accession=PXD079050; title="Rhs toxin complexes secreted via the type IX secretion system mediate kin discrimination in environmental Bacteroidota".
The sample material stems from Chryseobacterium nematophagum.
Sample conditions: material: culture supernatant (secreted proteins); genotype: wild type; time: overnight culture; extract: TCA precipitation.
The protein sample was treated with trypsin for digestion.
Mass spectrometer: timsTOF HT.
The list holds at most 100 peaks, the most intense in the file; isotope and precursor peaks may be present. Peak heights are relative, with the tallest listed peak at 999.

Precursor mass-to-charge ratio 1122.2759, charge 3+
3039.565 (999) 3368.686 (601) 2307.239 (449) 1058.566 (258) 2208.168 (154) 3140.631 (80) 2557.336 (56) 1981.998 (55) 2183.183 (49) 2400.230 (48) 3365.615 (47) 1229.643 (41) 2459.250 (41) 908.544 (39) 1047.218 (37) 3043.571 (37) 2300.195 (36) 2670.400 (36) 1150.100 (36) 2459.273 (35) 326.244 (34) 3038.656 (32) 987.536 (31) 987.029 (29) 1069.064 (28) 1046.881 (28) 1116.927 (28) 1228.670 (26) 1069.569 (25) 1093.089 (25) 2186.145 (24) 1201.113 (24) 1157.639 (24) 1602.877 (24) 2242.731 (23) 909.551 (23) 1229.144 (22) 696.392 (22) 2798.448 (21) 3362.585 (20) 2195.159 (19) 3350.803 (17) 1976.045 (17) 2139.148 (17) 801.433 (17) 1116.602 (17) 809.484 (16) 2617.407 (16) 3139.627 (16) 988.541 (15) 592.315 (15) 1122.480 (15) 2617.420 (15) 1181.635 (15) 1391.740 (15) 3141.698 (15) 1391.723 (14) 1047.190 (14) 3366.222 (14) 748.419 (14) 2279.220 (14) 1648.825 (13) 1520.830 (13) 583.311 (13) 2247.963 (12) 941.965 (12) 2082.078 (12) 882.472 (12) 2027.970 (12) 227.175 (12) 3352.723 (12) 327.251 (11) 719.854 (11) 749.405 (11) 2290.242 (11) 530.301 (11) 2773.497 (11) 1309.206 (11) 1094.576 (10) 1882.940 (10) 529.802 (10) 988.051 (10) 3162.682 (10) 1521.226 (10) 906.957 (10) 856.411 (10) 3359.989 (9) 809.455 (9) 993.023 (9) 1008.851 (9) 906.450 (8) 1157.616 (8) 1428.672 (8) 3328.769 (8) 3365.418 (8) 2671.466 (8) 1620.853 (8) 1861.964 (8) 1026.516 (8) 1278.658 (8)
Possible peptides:
1) LLVPGSELVGTDPNTRNPIYAVPNVGVMSGIGK (confidence 99%)
Elemental formula: C149H246N40O46S
Calculated mass: 3363.7861 Da
Explained intensity: 59%
Bonds covered: 17 of 32
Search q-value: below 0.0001
Organism: Chryseobacterium nematophagum
Precursor neutral mass: 3363.806 Da
Peak labels: 227.175: b2, 326.244: b3, 583.311: int PGSELV, 592.315: y6, 696.392: b7, 801.433: y16(2+), 809.484: b8, 882.472: b17(2+), 908.544: b9, 909.551: b9+i, 987.029: y19(2+), 987.536: y19(2+)+i, 1046.881: y31(3+), 1047.218: y31(3+)+i, 1058.566: y11, 1069.064: b20(2+), 1069.569: b20(2+)+i, 1116.602: parent-NH3(3+), 1116.927: parent-NH3(3+)+i, 1150.100: y22(2+), 1157.639: y12, 1181.635: b12, 1228.670: y13, 1229.144: y24(2+), 1229.643: y24(2+)+i, 1278.658: y25(2+), 1309.206: b25(2+), 1391.740: y14, 2208.168: b21, 2290.242: b22-NH3, 2307.239: b22, 2400.230: y23, 2617.407: b25, 2773.497: b27, 2798.448: y27, 3039.565: y30